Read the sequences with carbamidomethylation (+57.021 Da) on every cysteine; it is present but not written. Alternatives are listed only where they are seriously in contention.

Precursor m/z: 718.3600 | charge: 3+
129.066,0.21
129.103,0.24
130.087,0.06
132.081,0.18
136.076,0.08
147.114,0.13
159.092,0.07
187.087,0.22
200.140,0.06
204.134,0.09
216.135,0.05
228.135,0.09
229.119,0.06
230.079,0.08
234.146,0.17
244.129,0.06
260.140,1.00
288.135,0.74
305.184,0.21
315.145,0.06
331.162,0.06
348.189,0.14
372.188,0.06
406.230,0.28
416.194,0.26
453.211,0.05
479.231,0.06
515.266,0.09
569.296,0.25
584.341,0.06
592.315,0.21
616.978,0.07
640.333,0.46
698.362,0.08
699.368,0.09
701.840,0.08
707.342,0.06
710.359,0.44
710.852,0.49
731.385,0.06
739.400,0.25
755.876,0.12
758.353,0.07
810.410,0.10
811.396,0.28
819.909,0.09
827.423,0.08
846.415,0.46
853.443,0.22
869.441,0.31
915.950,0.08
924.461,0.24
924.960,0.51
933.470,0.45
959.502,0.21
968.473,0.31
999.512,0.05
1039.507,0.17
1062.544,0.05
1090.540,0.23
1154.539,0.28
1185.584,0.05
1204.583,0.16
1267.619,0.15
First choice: TWQVQDKIDAN[+0.9840]NVAYTTGK (95%)
Modified residues: deamidation on N11
Molecular formula: C94H145N25O33
Calculated mass: 2152.0437 Da
Mass error: +6.7 ppm
Share of listed intensity explained: 67%
Bonds covered: 17 of 18
From protein: Gamma-butyrobetaine dioxygenase (BBOX1, O75936)
Position in protein: 180-198
Taxon: Homo sapiens
Precursor neutral mass: 2152.058 Da
Assigned peaks: 260.140 = a2, 288.135 = b2, 924.960 = y17-H2O²⁺ isotope, 640.333 = y6, 933.470 = y17²⁺, 869.441 = y16²⁺, 968.473 = y9, 1154.539 = y11, 811.396 = y15-NH3²⁺, 406.230 = y4, 416.194 = b3, 739.400 = y7, 569.296 = y5, 924.461 = y17-H2O²⁺, 129.103 = y1-H2O, 853.443 = y8, 305.184 = y3, 1039.507 = y10, 1267.619 = y12, 147.114 = y1, 755.876 = y14²⁺, 204.134 = y2, 515.266 = b4, 819.909 = y15²⁺, 228.135 = internal-QV, 230.079 = internal-N[+0.9840]N, 136.076 = Imm-Y, 698.362 = y13²⁺, 915.950 = b16-H2O²⁺, 159.092 = Imm-W, 758.353 = b6, 372.188 = internal-QDK, 244.129 = internal-DK, 130.087 = y1-NH3, 315.145 = internal-WQ, 200.140 = internal-QV-CO, 229.119 = internal-ID, 1185.584 = b10, 216.135 = internal-DK-CO

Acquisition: Origin (species): Homo sapiens. Which fragmentation method? HCD.